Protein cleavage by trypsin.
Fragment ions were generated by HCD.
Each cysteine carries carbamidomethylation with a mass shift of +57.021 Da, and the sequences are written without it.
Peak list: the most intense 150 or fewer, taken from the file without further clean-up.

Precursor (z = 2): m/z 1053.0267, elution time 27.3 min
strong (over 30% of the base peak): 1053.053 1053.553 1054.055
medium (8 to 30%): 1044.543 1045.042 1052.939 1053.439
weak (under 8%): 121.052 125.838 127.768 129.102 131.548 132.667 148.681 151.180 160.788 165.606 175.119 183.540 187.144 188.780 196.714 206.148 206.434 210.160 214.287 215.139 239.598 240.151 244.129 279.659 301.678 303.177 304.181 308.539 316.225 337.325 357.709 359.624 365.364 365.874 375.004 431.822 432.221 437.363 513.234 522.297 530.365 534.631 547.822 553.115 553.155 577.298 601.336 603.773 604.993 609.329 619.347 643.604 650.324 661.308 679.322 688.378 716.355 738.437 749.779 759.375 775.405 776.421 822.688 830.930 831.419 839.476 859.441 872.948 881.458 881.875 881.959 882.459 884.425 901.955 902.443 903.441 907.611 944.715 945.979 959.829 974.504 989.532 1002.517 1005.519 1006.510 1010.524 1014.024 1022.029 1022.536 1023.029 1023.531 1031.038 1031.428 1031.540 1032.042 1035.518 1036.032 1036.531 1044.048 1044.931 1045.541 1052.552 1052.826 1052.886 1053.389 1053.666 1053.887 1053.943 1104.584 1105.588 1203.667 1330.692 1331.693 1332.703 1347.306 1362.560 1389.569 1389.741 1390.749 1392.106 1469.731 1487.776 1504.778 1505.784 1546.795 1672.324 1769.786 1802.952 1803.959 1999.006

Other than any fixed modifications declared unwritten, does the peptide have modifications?
Yes, deamidation on N6.

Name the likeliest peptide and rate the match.
TIETRN[+0.9840]GEVVTESQKEQR - 99%

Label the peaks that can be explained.
- y1, 175.119
- y2, 303.177
- y3, 432.221
- y5, 688.378
- y6, 775.405
- y8, 1005.519
- y9, 1104.584
- y14++, 830.930
- y15++, 881.458
- y16++, 945.979
- y17++, 1002.517
- b2, 215.139
- b5, 601.336
- b6, 716.355
- b8, 902.443
- b16++, 901.955
- y15-NH3++, 872.948
- b8-H2O, 884.425
- a2, 187.144
- prec-H2O++, 1044.048
- y2 M+1, 304.181
- y15++ M+1, 881.959
- y15++ M+2, 882.459
- b8 M+1, 903.441

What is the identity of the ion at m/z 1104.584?
The ion at m/z 1104.584 is y9, corresponding to the last 9 residues (VTESQKEQR), charge 1+.

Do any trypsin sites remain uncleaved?
Number missed: 2, directly after R5 and K15.

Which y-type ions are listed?
y1, y2, y3, y5, y6, y8, y9, y14, y15, y16 and y17.

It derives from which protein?
Peripherin (PRPH, P41219), residues 442 to 459.